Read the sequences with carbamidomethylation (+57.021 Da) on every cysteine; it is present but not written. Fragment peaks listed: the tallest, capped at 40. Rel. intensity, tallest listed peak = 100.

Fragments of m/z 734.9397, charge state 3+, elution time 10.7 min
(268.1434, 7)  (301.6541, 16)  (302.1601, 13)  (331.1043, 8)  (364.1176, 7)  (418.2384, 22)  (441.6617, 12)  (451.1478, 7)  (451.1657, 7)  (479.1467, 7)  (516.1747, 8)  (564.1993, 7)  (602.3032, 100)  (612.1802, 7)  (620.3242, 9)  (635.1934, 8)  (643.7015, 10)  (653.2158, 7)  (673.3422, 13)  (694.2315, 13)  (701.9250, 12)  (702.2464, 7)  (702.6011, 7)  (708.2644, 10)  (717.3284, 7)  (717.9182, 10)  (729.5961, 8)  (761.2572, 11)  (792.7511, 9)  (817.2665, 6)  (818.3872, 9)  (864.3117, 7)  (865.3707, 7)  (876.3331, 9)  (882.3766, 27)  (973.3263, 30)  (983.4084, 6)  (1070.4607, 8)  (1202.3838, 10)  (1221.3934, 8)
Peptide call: DGNTCHCQCSTM(ox)DW(ox)ATAR
Probability: 40%
Alternatives: none in contention
Annotated peaks: 301.6541: y5-H2O^2; 364.1176: TM(ox)D internal; 418.2384: y4; 451.1478: STM(ox)D internal; 602.3032: y5-H2O; 620.3242: y5; 717.3284: y6-H2O; 882.3766: y7; 973.3263: b8; 983.4084: y8; 1070.4607: y9; 1202.3838: b10-H2O

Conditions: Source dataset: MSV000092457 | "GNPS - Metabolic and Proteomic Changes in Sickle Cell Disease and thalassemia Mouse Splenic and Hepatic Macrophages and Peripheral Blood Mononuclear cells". The sample material stems from Mus musculus. Sample details: material: spleen macrophages; health: beta-thalassemia; genotype: Hbbth3/+ (heterozygous beta1/beta2 globin deletion). Proteins were subjected to digestion with trypsin. Analysis was carried out on timsTOF Pro 2.